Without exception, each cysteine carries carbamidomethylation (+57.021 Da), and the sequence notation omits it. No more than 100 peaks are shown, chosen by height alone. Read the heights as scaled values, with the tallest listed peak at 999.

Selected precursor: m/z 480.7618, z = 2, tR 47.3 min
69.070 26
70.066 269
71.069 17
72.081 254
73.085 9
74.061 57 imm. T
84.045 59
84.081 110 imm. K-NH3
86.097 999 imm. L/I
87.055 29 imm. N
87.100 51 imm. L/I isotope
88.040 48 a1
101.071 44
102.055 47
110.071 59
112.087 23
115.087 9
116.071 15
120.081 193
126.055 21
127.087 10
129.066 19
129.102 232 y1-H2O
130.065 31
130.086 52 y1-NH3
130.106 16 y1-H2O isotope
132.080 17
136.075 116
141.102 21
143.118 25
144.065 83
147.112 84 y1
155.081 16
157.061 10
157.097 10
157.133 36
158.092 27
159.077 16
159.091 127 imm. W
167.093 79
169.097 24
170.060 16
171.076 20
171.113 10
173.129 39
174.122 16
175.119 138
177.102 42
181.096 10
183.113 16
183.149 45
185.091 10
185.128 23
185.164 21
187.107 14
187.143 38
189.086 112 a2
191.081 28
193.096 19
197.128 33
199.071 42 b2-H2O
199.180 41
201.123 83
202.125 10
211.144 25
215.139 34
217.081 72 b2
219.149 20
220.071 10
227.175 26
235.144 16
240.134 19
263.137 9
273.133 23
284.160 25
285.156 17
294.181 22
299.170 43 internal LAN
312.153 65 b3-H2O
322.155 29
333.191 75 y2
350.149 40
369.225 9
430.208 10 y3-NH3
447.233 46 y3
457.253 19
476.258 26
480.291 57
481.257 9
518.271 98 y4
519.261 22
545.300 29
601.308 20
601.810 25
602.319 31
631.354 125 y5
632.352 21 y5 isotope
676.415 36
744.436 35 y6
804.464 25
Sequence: DTILANWK
Confidence: 99%
Chemical formula: C44H69N11O13 | Monoisotopic mass: 959.5076 Da | Cleavages seen: 6 of 7 | Protein's organism: Phaeodactylum tricornutum

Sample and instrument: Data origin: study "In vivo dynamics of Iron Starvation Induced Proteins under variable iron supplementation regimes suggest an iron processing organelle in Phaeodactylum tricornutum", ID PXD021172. This one is from Phaeodactylum tricornutum. The study follows the in vivo localisation of fluorescently tagged iron starvation induced proteins in the diatom Phaeodactylum tricornutum under different iron sources and iron status. A global proteomic analysis compared iron-deficient cells with iron-deficient cells exposed to the siderophore-analogue gallium-desferrichrome (Ga(III)-DFCH) to identify cellular responses to siderophores. Sample details: material: cells. Cleaved with trypsin. These spectra were measured on Q Exactive Plus.